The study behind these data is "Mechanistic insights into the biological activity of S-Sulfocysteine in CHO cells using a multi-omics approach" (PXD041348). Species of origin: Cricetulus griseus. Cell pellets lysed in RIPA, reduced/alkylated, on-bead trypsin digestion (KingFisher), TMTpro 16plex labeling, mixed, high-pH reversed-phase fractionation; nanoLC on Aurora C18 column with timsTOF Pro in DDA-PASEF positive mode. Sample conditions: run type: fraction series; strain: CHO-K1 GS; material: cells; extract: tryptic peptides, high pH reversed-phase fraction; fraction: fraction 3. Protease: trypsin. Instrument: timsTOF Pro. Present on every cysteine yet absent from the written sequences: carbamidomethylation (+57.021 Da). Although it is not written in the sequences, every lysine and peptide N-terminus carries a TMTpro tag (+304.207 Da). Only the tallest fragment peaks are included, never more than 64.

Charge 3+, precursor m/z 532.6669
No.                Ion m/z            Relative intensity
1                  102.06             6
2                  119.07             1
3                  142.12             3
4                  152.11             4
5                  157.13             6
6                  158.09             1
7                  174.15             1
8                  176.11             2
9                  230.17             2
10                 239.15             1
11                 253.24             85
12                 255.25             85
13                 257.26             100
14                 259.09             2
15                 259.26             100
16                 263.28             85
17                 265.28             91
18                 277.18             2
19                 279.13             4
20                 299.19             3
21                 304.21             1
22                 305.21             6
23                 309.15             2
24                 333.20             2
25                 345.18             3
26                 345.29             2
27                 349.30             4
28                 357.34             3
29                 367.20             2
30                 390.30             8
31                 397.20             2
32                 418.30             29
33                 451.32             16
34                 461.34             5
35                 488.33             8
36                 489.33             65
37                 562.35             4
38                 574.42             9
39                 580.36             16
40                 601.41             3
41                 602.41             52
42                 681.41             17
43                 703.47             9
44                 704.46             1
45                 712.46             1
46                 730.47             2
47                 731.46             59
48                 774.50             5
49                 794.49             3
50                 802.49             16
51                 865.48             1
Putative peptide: LALEALTEK
Est. probability: 0.99
Modifications: only the fixed ones | Theoretical neutral mass: 1594.9791 Da | Matched intensity: 34% | Observed mass: 1594.979 Da | Residues the ladder does not order: none
Interpreted peaks: 305.21 -> cleaved tag, 390.30 -> a1, 418.30 -> b1, 451.32 -> y1, 461.34 -> a2, 489.33 -> b2, 562.35 -> y2-H2O, 574.42 -> a3, 580.36 -> y2, 602.41 -> b3, 681.41 -> y3, 703.47 -> a4, 731.46 -> b4, 774.50 -> a5, 794.49 -> y4, 802.49 -> b5